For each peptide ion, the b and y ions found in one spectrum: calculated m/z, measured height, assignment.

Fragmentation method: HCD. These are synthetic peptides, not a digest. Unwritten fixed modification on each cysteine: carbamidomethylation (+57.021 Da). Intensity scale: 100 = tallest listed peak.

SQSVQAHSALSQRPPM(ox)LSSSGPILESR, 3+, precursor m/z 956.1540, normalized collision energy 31
m/z: 175.119 Int.: 26 [y1]
m/z: 216.098 Int.: 59 [b2]
m/z: 262.151 Int.: 53 [y2]
m/z: 303.130 Int.: 24 [b3]
m/z: 402.198 Int.: 6 [b4]
m/z: 601.294 Int.: 21 [b6]
m/z: 690.853 Int.: 25 [b13 2+]
m/z: 738.353 Int.: 32 [b7]
m/z: 743.882 Int.: 20 [y14 2+]
m/z: 821.933 Int.: 9 [y15 2+]
m/z: 825.385 Int.: 19 [b8]
m/z: 861.423 Int.: 6 [b16 2+]
m/z: 885.962 Int.: 9 [y16 2+]
m/z: 896.422 Int.: 18 [b9]
m/z: 929.478 Int.: 74 [y17 2+]
m/z: 986.020 Int.: 29 [y18 2+]
m/z: 1009.506 Int.: 21 [b10]
m/z: 1021.539 Int.: 56 [y19 2+]
m/z: 1032.532 Int.: 8 [y10]
m/z: 1065.055 Int.: 100 [y20 2+]
m/z: 1133.584 Int.: 99 [y21 2+]
m/z: 1169.103 Int.: 58 [y22 2+]
m/z: 1224.597 Int.: 10 [b12]
m/z: 1233.132 Int.: 44 [y23 2+]
m/z: 1326.182 Int.: 19 [y25 2+]

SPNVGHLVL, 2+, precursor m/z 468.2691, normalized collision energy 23
m/z: 132.102 Int.: 26 [y1]
m/z: 185.092 Int.: 21 [b2]
m/z: 231.170 Int.: 23 [y2]
m/z: 296.646 Int.: 5 [b6 2+]
m/z: 299.135 Int.: 6 [b3]
m/z: 344.254 Int.: 2 [y3]
m/z: 353.188 Int.: 83 [b7 2+]
m/z: 376.227 Int.: 8 [y7 2+]
m/z: 398.203 Int.: 14 [b4]
m/z: 402.722 Int.: 100 [b8 2+]
m/z: 424.753 Int.: 52 [y8 2+]
m/z: 481.313 Int.: 2 [y4]
m/z: 538.335 Int.: 26 [y5]
m/z: 592.284 Int.: 22 [b6]
m/z: 637.403 Int.: 11 [y6]
m/z: 705.368 Int.: 57 [b7]
m/z: 751.446 Int.: 34 [y7]
m/z: 804.436 Int.: 36 [b8]
m/z: 848.499 Int.: 2 [y8]

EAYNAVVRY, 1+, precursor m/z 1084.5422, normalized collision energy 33
m/z: 201.087 Int.: 13 [b2]
m/z: 338.182 Int.: 15 [y2]
m/z: 364.150 Int.: 15 [b3]
m/z: 437.251 Int.: 15 [y3]
m/z: 478.193 Int.: 24 [b4]
m/z: 536.319 Int.: 8 [y4]
m/z: 549.230 Int.: 100 [b5]
m/z: 607.356 Int.: 15 [y5]
m/z: 648.299 Int.: 32 [b6]
m/z: 721.399 Int.: 7 [y6]
m/z: 747.367 Int.: 4 [b7]
m/z: 884.462 Int.: 7 [y7]
m/z: 903.468 Int.: 53 [b8]
m/z: 955.500 Int.: 53 [y8]

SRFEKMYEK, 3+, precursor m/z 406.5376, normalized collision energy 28
m/z: 147.113 Int.: 100 [y1]
m/z: 244.140 Int.: 19 [b2]
m/z: 276.155 Int.: 22 [y2]
m/z: 285.633 Int.: 14 [y4 2+]
m/z: 390.197 Int.: 19 [b6 2+]
m/z: 391.209 Int.: 24 [b3]
m/z: 439.219 Int.: 44 [y3]
m/z: 471.729 Int.: 11 [b7 2+]
m/z: 520.251 Int.: 67 [b4]
m/z: 536.250 Int.: 10 [b8 2+]
m/z: 570.259 Int.: 45 [y4]
m/z: 648.346 Int.: 54 [b5]
m/z: 779.387 Int.: 10 [b6]

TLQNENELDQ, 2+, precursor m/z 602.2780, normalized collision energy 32
m/z: 147.076 Int.: 100 [y1]
m/z: 215.139 Int.: 12 [b2]
m/z: 262.103 Int.: 68 [y2]
m/z: 343.198 Int.: 8 [b3]
m/z: 586.283 Int.: 9 [b5]
m/z: 829.369 Int.: 19 [b7]
m/z: 861.358 Int.: 8 [y7]
m/z: 942.453 Int.: 8 [b8]

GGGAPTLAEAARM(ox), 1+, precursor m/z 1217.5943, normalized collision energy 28
m/z: 464.229 Int.: 68 [y4]
m/z: 554.293 Int.: 15 [b7]
m/z: 625.330 Int.: 26 [b8]
m/z: 754.373 Int.: 22 [b9]
m/z: 825.410 Int.: 26 [b10]
m/z: 896.447 Int.: 32 [b11]
m/z: 975.493 Int.: 15 [y9]
m/z: 1052.548 Int.: 100 [b12]

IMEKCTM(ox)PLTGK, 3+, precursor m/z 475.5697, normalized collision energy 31
m/z: 147.113 Int.: 19 [y1]
m/z: 204.134 Int.: 35 [y2]
m/z: 245.132 Int.: 17 [b2]
m/z: 305.182 Int.: 56 [y3]
m/z: 331.681 Int.: 1 [y6 2+]
m/z: 374.174 Int.: 2 [b3]
m/z: 382.177 Int.: 2 [b6 2+]
m/z: 418.266 Int.: 9 [y4]
m/z: 455.695 Int.: 2 [b7 2+]
m/z: 462.220 Int.: 2 [y8 2+]
m/z: 515.319 Int.: 100 [y5]
m/z: 526.267 Int.: 47 [y9 2+]
m/z: 560.764 Int.: 1 [b9 2+]
m/z: 590.789 Int.: 39 [y10 2+]
m/z: 611.287 Int.: 1 [b10 2+]
m/z: 656.309 Int.: 79 [y11 2+]
m/z: 662.354 Int.: 9 [y6]
m/z: 763.402 Int.: 18 [y7]
m/z: 910.383 Int.: 2 [b7]
m/z: 923.432 Int.: 32 [y8]
m/z: 1007.436 Int.: 2 [b8]
m/z: 1051.527 Int.: 8 [y9]
m/z: 1180.570 Int.: 2 [y10]

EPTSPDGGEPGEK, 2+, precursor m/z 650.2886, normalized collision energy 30
m/z: 147.113 Int.: 4 [y1]
m/z: 227.103 Int.: 3 [b2]
m/z: 276.155 Int.: 1 [y2]
m/z: 328.150 Int.: 2 [b3]
m/z: 333.177 Int.: 2 [y3]
m/z: 415.182 Int.: 3 [b4]
m/z: 430.230 Int.: 51 [y4]
m/z: 443.201 Int.: 47 [y9 2+]
m/z: 486.717 Int.: 12 [y10 2+]
m/z: 537.241 Int.: 2 [y11 2+]
m/z: 559.272 Int.: 2 [y5]
m/z: 585.767 Int.: 7 [y12 2+]
m/z: 616.294 Int.: 5 [y6]
m/z: 673.315 Int.: 23 [y7]
m/z: 741.305 Int.: 1 [b8]
m/z: 788.342 Int.: 14 [y8]
m/z: 870.348 Int.: 2 [b9]
m/z: 885.395 Int.: 100 [y9]
m/z: 972.427 Int.: 14 [y10]
m/z: 1073.475 Int.: 11 [y11]

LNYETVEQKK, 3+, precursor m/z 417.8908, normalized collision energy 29
m/z: 147.113 Int.: 35 [y1]
m/z: 228.134 Int.: 35 [b2]
m/z: 275.208 Int.: 11 [y2]
m/z: 316.192 Int.: 4 [y5 2+]
m/z: 366.716 Int.: 20 [y6 2+]
m/z: 391.198 Int.: 11 [b3]
m/z: 403.266 Int.: 16 [y3]
m/z: 431.237 Int.: 16 [y7 2+]
m/z: 512.769 Int.: 100 [y8 2+]
m/z: 532.309 Int.: 53 [y4]
m/z: 569.791 Int.: 89 [y9 2+]
m/z: 631.377 Int.: 31 [y5]
m/z: 732.425 Int.: 75 [y6]
m/z: 861.468 Int.: 49 [y7]

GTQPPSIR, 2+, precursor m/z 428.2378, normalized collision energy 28
m/z: 159.076 Int.: 4 [b2]
m/z: 175.119 Int.: 3 [y1]
m/z: 236.648 Int.: 5 [y4 2+]
m/z: 285.174 Int.: 21 [y5 2+]
m/z: 287.135 Int.: 2 [b3]
m/z: 288.203 Int.: 1 [y2]
m/z: 349.203 Int.: 1 [y6 2+]
m/z: 375.235 Int.: 3 [y3]
m/z: 384.188 Int.: 1 [b4]
m/z: 472.288 Int.: 18 [y4]
m/z: 569.341 Int.: 100 [y5]
m/z: 697.399 Int.: 6 [y6]